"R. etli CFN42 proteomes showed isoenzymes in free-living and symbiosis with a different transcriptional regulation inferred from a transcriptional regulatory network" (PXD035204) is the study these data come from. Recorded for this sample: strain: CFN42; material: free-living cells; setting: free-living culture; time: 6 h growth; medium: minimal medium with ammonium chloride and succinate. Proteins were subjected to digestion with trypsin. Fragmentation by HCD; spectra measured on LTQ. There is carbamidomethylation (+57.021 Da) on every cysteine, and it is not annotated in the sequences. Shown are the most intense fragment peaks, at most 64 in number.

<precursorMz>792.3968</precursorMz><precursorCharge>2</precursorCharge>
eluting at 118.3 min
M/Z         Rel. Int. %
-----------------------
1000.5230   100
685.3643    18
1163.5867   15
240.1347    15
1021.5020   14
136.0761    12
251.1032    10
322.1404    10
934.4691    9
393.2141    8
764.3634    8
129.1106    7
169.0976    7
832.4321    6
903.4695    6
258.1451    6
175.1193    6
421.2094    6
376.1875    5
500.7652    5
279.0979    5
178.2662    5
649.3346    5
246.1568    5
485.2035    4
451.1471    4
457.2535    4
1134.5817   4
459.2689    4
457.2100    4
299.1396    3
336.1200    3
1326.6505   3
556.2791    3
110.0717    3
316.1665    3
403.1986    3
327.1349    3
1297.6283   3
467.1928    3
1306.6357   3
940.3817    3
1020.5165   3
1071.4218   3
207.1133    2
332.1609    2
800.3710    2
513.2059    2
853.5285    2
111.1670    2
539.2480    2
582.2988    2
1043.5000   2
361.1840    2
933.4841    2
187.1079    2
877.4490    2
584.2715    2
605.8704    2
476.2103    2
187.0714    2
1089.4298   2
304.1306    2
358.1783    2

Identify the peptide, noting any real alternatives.
VSAYYPAFPEGGVAR (99%)

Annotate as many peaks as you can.
  136.0761 imm Y
  169.0976 b2-18
  175.1193 y1
  187.0714 int(EG)
  187.1079 b2
  240.1347 b3-18
  246.1568 y2
  258.1451 b3
  299.1396 int(YY-28)
  304.1306 int(SAY-18)
  316.1665 int(PAF)
  322.1404 int(SAY)
  327.1349 int(YY)
  332.1609 int(YPA)
  393.2141 a4
  403.1986 b4-18
  421.2094 b4
  459.2689 y5
  485.2035 int(SAYY)
  500.7652 y10^2
  556.2791 a5
  582.2988 y11^2
  584.2715 b5
  685.3643 y7
  832.4321 y8
  903.4695 y9
  1000.5230 y10
  1163.5867 y11
  1326.6505 y12

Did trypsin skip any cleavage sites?
No missed sites.

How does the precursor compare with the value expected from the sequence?
Calculated m/z 792.3963 implies an error of +0.7 ppm.

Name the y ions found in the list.
y1, y2, y5, y7, y8, y9, y10, y11 and y12.